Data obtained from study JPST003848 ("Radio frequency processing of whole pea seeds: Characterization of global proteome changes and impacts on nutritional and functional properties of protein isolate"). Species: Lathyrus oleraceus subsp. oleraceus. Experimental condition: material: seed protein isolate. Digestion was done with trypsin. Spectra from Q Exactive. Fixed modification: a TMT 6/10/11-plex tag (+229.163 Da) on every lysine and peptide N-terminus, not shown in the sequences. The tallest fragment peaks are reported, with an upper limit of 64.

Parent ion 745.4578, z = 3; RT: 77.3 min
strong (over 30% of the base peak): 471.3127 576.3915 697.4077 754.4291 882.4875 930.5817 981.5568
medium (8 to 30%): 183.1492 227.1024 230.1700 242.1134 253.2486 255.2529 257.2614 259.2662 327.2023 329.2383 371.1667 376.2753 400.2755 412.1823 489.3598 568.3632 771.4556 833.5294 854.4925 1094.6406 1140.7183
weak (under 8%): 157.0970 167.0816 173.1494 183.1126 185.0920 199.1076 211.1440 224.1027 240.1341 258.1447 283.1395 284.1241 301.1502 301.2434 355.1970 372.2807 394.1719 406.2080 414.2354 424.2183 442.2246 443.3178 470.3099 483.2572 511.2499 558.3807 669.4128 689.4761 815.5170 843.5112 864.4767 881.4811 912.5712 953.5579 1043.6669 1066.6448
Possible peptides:
1. VAAPEGQVLPIPSGISLK | 0.99
Modifications: only the fixed ones
Calculated mass: 2233.3451 Da
Error: +2.9 ppm
Matched intensity: 83%
Cleavages seen: 16 of 17
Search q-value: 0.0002
From protein: Enoyl reductase (ER) domain-containing protein (KIW84_015518, A0A9D5BR15)
Protein positions: 117-134
Annotated peaks:
376.2753: y1 +K
489.3598: y2 +L
576.3915: y3 +S
689.4761: y4 +I
833.5294: y6 +SG
930.5817: y7 +P
1043.6669: y8 +I
1140.7183: y9 +P
953.5579: y17²⁺
329.2383: b1 +V
400.2755: b2 +A
471.3127: b3 +A
568.3632: b4 +P
697.4077: b5 +E
754.4291: b6 +G
882.4875: b7 +Q
981.5568: b8 +V
1094.6406: b9 +L
558.3807: y3-H2O
815.5170: y6-H2O
912.5712: y7-H2O
864.4767: b7-H2O
301.2434: a1
372.2807: a2
443.3178: a3
669.4128: a5
854.4925: a7
1066.6448: a9
157.0970: int PS-CO
167.0816: int PS-H2O
183.1492: int LP-CO
185.0920: int PS
199.1076: int PE-CO
211.1440: int LP
224.1027: int PSG-H2O
227.1024: int PE
240.1341: int AAP
242.1134: int PSG
258.1447: int SGI
284.1241: int PEG
355.1970: int IPSG
412.1823: int PEGQ
511.2499: int PEGQV
230.1700: cleaved tag